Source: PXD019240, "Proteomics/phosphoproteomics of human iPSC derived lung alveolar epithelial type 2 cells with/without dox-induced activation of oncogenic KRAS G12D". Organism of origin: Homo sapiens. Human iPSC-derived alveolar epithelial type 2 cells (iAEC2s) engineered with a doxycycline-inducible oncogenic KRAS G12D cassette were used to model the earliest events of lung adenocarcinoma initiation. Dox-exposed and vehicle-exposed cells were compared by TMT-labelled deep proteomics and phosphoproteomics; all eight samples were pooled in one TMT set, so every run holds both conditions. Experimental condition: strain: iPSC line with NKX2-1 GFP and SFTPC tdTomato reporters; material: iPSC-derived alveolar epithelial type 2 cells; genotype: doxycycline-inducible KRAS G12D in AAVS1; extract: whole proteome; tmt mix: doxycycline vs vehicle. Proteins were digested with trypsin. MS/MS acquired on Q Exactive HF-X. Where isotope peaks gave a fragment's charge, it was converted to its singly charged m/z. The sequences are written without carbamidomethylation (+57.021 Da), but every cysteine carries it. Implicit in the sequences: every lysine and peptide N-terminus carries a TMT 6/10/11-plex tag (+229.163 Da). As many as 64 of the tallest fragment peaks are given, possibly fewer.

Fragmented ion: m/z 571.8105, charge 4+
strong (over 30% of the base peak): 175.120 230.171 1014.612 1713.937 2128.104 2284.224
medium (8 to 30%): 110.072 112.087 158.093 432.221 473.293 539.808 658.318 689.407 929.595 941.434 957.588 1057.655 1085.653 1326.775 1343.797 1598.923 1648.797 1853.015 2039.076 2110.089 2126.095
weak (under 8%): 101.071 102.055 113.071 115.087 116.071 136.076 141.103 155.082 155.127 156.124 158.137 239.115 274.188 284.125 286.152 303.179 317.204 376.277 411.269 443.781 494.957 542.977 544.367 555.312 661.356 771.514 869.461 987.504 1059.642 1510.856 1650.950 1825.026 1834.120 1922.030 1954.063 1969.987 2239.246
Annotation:
- 101.071: Q immonium
- 102.055: E immonium
- 110.072: H immonium
- 112.087: R-17 immonium
- 158.093: y1-17
- 175.120: y1
- 230.171: tag ion
- 284.125: internal PGE
- 286.152: y3-17
- 303.179: y3
- 317.204: b1
- 411.269: b3(2+)
- 432.221: y4
- 542.977: b10(3+)
- 658.318: y6
- 661.356: b13(3+)
- 941.434: y9
- 1059.642: b5
- 1326.775: b7-17
- 1343.797: b7
- 1825.026: a12
- 1853.015: b12
- 2039.076: b14
- 2284.224: p
Likeliest peptide: SFKHTQRPGEPEEGAR
Confidence: 99%
Runners-up: none
Precursor mass error: +0.1 ppm
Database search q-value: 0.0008
Species: Homo sapiens